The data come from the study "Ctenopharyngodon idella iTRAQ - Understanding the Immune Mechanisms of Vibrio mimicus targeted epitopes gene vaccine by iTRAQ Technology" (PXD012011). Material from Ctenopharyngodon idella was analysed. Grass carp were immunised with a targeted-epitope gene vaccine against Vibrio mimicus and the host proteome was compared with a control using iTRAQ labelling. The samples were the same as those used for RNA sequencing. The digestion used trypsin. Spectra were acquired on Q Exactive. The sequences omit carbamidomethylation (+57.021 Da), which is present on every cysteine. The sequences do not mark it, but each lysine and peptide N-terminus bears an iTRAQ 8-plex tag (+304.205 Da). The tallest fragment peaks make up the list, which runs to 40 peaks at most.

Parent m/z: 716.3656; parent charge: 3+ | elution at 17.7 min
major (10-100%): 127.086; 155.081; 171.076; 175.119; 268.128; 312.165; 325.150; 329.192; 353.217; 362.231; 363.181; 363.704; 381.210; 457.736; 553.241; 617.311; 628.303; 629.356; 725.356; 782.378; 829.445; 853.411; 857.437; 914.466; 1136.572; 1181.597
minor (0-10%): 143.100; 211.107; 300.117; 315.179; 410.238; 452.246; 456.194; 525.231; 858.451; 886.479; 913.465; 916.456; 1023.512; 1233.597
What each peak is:
y1: 175.119
y3: 329.192
y6: 628.303
y7: 725.356
y7(2+): 363.181
y8: 782.378
y9: 853.411
y11: 1023.512
y12: 1136.572
y13(2+): 617.311
b1: 362.231
b4: 629.356
b6: 857.437
b7: 914.466
b10: 1181.597
y3-NH3: 312.165
a7: 886.479
int. GP-CO: 127.086
int. GP: 155.081
int. P[+15.9949]G: 171.076
int. PP[+15.9949]: 211.107
int. PP[+15.9949]G: 268.128
int. P[+15.9949]GE: 300.117
int. GPP[+15.9949]G: 325.150
int. PP[+15.9949]GL: 381.210
int. PP[+15.9949]GLA: 452.246
int. PP[+15.9949]GPMG: 553.241
Possible peptides:
1) GPP[+15.9949]GPMGPP[+15.9949]GLAGPP[+15.9949]GEPGR (prob. 70%)